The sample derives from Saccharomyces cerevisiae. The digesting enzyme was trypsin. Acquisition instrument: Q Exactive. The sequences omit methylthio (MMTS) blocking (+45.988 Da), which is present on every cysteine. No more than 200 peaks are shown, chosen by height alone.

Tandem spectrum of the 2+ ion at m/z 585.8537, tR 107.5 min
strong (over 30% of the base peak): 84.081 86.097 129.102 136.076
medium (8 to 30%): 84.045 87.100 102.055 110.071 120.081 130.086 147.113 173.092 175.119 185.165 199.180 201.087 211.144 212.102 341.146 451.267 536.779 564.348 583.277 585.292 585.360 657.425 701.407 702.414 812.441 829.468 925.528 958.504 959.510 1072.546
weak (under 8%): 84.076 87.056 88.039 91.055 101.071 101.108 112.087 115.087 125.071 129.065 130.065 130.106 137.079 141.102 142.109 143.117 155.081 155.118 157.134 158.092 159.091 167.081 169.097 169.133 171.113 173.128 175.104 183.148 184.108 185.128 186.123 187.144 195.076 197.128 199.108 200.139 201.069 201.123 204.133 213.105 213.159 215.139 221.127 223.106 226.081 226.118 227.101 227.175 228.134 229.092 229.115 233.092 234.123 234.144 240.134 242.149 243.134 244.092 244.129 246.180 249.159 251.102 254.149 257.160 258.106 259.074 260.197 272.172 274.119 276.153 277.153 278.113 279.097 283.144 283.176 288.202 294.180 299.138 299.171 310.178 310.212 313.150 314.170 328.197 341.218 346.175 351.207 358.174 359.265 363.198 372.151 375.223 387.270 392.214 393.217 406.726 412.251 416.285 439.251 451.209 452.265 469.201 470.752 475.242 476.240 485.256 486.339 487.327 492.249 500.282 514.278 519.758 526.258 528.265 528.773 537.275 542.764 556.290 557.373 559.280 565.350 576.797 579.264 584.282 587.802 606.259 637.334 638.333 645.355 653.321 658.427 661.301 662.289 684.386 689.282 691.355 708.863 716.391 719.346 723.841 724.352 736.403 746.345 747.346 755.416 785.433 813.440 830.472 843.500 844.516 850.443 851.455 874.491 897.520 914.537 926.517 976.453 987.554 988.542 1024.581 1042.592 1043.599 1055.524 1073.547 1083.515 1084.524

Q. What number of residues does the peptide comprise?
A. It contains 12 residues.

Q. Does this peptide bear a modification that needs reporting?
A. No, nothing to report.

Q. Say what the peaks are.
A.
84.081 → imm K-NH3
86.097 → imm L/I
87.100 → imm L/I iso1
101.108 → a1
129.102 → y1-H2O
130.086 → y1-NH3
130.106 → y1-H2O iso1
147.113 → y1
159.091 → imm W
169.097 → b2-NH3
186.123 → b2
240.134 → b3-NH3
242.149 → internal GIA
246.180 → y2
257.160 → b3
299.171 → internal GIAG
328.197 → b4
341.218 → internal AGLV
359.265 → y3
406.726 → b9^2+
416.285 → y4
487.327 → y5
514.278 → b5
657.425 → y7
658.427 → y7 iso1
684.386 → b7
755.416 → b8
812.441 → b9
813.440 → b9 iso1
843.500 → y8
897.520 → y9-NH3
914.537 → y9
925.528 → b10
1024.581 → b11
1042.592 → y11
1043.599 → y11 iso1

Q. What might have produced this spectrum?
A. KGAAWGIAGLVK, 99%

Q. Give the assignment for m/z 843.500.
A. The peak at m/z 843.500 comes from y8, that is, the last 8 residues (WGIAGLVK), charge 1+.